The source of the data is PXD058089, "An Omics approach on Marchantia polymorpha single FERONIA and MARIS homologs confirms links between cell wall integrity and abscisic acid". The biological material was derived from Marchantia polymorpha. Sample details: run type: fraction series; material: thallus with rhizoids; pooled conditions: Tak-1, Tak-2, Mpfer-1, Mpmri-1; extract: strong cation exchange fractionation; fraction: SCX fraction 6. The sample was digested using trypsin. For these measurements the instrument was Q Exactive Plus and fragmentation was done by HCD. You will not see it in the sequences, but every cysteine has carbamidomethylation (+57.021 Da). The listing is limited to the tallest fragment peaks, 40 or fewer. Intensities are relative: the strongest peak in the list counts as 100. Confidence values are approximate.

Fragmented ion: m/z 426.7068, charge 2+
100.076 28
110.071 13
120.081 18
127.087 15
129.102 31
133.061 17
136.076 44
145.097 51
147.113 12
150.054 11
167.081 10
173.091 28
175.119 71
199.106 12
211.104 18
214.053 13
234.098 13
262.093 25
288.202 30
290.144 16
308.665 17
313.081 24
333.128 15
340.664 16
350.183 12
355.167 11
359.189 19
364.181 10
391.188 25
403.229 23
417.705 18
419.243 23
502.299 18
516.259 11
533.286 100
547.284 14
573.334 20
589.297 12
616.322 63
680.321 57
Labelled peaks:
533.286 y_4
175.119 y_1
616.322 y_5-CH4SO
680.321 y_5
145.097 a_2
288.202 y_2
173.091 b_2
391.188 y_6 2+
419.243 y_3
359.189 y_6-CH4SO 2+
417.705 prec-H2O 2+
308.665 y_5-CH4SO 2+
340.664 y_5 2+
516.259 y_4-NH3
Interpretation: ATM(+15.99)NMLR
ID confidence: 99%
Mods: oxidation on M3 | Chemical formula: C33H61N11O11S2 | Calculated monoisotopic mass: 851.3993 Da | Mass error: -0.3 ppm | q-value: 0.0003 | Protein's organism: Marchantia polymorpha | Observed mass: 851.399 Da | Order not fixed by the main ion series: none